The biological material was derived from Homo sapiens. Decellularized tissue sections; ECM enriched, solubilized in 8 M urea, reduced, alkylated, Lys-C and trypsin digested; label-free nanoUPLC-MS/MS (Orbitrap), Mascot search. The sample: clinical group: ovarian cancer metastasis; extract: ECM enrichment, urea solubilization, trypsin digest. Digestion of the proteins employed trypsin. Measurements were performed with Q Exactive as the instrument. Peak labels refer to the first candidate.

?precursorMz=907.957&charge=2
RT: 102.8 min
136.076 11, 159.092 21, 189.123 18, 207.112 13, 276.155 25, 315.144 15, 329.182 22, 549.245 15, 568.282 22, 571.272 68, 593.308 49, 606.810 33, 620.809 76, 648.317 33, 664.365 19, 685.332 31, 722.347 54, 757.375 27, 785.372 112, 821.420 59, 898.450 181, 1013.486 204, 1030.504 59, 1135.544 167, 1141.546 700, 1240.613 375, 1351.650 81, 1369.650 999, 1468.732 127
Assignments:
189.123 y2
276.155 y3
549.245 b4
648.317 b5
785.372 b6
898.450 b7
1013.486 b8
1141.546 b9
571.272 b9^2
1240.613 b10
620.809 b10^2
1369.650 b11
685.332 b11^2
1468.732 b12
329.182 y4-H2O
1351.650 b11-H2O
207.112 a2
757.375 a6
315.144 int. WQ
136.076 Imm-Y
159.092 Imm-W
Call: AYWQVHLDQVEVASGL
Match confidence: 0.99
Modified residues: none; Bonds covered: 11 of 15; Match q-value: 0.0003; Protein: Cathepsin D (CTSD, P07339); Protein's organism: Homo sapiens; Precursor neutral mass: 1813.899 Da; Termini: one end was not made by the enzyme